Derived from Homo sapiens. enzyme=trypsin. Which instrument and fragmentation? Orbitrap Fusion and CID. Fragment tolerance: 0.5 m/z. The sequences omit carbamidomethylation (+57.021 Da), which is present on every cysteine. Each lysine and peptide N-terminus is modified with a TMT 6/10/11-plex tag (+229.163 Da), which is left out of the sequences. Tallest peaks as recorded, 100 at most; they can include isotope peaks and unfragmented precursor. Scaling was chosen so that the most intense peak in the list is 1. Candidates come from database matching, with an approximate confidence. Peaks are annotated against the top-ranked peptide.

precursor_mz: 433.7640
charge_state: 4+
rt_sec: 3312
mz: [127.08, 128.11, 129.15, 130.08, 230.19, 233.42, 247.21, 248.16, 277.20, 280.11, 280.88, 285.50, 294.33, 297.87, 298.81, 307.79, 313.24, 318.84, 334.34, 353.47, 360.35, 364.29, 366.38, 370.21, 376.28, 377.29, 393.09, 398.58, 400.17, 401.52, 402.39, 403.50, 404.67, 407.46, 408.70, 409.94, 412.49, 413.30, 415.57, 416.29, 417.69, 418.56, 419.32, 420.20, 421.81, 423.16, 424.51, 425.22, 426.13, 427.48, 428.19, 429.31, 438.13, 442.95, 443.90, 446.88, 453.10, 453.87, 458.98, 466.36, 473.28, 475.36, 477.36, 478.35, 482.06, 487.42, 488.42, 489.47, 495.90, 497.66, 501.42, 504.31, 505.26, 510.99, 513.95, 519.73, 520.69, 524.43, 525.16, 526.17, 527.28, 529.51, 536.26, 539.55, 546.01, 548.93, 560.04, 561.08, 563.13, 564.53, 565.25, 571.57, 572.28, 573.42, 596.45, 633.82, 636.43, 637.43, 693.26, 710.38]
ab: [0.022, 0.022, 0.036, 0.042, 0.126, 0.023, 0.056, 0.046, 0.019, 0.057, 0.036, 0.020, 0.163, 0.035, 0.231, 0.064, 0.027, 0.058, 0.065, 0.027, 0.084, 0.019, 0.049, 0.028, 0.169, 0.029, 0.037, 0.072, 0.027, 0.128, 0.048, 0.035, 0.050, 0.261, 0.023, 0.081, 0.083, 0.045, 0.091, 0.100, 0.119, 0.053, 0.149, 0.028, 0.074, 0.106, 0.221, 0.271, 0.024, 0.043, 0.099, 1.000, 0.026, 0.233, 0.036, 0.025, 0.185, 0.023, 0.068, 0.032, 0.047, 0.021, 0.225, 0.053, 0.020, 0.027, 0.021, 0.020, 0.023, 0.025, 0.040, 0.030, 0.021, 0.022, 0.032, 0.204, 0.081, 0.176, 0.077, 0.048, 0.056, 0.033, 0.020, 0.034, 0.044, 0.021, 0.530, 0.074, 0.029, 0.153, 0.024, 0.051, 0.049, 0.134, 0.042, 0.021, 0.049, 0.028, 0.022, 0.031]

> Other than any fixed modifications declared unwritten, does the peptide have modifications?
No, none to report.

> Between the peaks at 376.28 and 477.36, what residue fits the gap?
The difference is 101.08, which corresponds to threonine (T), residue mass 101.05.

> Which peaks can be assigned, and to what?
y1 at 376.28; y2 at 477.36; y5(2+) at 425.22; y8(2+) at 573.42; b1(2+) at 294.33; b4(2+) at 442.95; b5(2+) at 524.43; b6(2+) at 560.04; b8(3+) at 453.10; prec-H2O(4+) at 429.31; y1 iso1 at 377.29; y2 iso1 at 478.35

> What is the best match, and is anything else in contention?
KPAEYAHTK
Match probability: 0.90
Other candidates: none